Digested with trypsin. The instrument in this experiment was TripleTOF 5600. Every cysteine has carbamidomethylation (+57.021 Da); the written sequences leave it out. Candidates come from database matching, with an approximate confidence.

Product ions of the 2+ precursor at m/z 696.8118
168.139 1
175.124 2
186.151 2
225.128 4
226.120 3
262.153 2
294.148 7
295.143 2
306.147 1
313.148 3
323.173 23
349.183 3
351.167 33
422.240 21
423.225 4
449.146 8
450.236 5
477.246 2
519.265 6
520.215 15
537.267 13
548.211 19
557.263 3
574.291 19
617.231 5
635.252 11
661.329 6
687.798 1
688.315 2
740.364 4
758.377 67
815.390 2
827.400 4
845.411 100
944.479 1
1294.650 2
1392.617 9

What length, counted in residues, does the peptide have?
Residues: 13.

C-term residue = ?
That is arginine (R).

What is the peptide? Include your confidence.
* [-17.0265]-QLS[+79.9663]GVSPSPQSSR - high

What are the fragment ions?
y2	262.153
y3	349.183
y4	477.246
y5	574.291
y6	661.329
y7	758.377
y8	845.411
y9	944.479
b2	225.128
b4	449.146
b5	548.211
b6	635.252
y5-NH3	557.263
y7-H2O	740.364
y8-H2O	827.400
b3-H3PO4	294.148
b4-H3PO4	351.167
b5-H3PO4	450.236
b6-H3PO4	537.267
b6-H2O	617.231
a5	520.215
prec-H2O++	687.798
prec	1392.617
PQ internal	226.120

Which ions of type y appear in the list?
y2, y3, y4, y5, y6, y7, y8 and y9.

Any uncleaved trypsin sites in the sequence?
No missed sites.